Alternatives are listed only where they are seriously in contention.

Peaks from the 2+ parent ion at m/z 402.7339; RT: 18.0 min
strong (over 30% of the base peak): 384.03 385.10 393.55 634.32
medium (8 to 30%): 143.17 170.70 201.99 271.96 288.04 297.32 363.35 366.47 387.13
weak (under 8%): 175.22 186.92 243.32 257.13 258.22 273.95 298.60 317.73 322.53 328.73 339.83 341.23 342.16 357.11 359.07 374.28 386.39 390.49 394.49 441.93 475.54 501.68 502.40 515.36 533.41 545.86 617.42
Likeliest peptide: GITGLTSR
Confidence in the match: 98%
Alternative assignments: none close
Mods: none
Mass error: +3.9 ppm
Matched intensity: 34%
Fragment annotation: 143.17 (a2), 271.96 (b3), 363.35 (y3), 393.55 (p-H2O++), 634.32 (y6)

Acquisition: Cleaved with trypsin. Data were collected with CID fragmentation on LTQ Orbitrap. Fragment masses are of low resolution, good to about 0.5 m/z.